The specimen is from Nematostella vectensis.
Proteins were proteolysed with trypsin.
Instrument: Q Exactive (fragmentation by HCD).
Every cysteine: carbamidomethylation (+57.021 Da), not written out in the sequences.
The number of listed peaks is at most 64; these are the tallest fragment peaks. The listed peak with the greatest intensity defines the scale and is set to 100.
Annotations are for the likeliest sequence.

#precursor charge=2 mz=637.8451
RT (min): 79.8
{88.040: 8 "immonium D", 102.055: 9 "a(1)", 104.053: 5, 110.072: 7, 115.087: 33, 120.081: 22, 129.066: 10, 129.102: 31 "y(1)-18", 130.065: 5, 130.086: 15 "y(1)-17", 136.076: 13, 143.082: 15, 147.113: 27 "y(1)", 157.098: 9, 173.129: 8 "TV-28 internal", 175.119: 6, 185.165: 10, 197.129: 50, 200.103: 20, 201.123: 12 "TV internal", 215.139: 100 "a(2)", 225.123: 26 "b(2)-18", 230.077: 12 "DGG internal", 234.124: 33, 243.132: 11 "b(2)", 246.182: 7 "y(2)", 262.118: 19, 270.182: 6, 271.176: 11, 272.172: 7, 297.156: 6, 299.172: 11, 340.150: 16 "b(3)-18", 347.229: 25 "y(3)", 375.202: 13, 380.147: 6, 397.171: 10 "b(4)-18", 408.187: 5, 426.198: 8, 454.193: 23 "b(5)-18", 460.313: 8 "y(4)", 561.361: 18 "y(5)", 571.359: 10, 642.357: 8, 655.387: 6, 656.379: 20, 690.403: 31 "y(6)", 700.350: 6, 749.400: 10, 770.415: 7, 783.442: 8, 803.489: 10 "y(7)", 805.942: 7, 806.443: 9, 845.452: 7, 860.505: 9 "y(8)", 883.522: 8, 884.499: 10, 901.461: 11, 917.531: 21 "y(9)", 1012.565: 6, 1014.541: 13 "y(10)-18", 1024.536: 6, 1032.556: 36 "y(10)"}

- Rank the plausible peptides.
    EIDGGLETITVK, confident

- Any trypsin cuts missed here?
  No, none.

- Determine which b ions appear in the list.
  b2.